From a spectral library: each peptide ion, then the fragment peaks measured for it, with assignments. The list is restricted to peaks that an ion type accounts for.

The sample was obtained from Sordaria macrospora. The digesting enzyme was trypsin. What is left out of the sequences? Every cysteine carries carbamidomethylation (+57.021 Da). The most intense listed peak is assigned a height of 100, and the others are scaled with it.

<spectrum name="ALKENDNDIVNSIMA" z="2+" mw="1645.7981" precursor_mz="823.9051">
<mz>157.133 173.129 184.072 185.128 185.164 201.123 202.083 213.160 214.118 217.137 221.095 229.118 230.078 245.131 283.140 297.155 301.150 315.165 327.200 343.161 414.233 446.205 450.707 498.731 507.249 556.781 613.797 648.312 648.806 657.317 671.330 785.367 882.397 883.370 900.403 985.487 995.469 996.463 1013.488 1112.557 1226.587 1295.618 1296.588 1313.635 1408.682 1426.693</mz>
<intensity>17 12 24 12 3 14 32 3 29 11 89 4 4 12 31 19 13 28 3 5 5 6 16 4 11 14 5 51 11 32 20 11 5 11 86 8 11 18 100 81 24 53 14 46 8 17</intensity>
<ion>"a2" "int. SI-CO" "int. NS-H2O" "b2" "int. IV-CO" "int. SI" "int. NS" "int. IV" "int. VN" "int. IM-CO" "y2" "int. DI" "int. ND" "int. IM" "int. VNS-H2O" "int. NSI-H2O" "int. VNS" "int. NSI" "int. IVN" "int. NDI" "int. IVNS" "int. NSIM" "b8++" "b9-NH3++" "b9++" "b10++" "b11++" "b12-H2O++" "b12-NH3++" "b12++" "b6" "b7" "b8-H2O" "b8-NH3" "b8" "a9" "b9-H2O" "b9-NH3" "b9" "b10" "b11" "b12-H2O" "b12-NH3" "b12" "b13-H2O" "b13"</ion>
</spectrum>
Confidence in the match: high

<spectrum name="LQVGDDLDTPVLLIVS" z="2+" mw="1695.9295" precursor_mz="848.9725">
<mz>169.133 185.165 197.128 199.181 205.117 213.160 214.157 225.123 227.176 242.150 310.213 341.218 423.295 536.383 741.379 939.445 940.433 957.445 1135.565 1153.578 1249.646 1266.662 1267.665 1362.724 1379.730</mz>
<intensity>9 22 9 9 31 26 1 6 23 83 23 9 16 7 11 13 35 61 13 100 20 59 61 9 14</intensity>
<ion>"int. PV-CO" "int. VL-CO" "int. PV" "int. LL-CO" "y2" "int. VL" "a2" "b2-NH3" "int. LL" "b2" "int. PVL" "b3" "int. PVLL" "int. PVLLI" "b7" "b9-H2O" "b9-NH3" "b9" "b11-H2O" "b11" "b12-NH3" "b12" "b12 isotope" "b13-NH3" "b13"</ion>
</spectrum>
Confidence in the match: high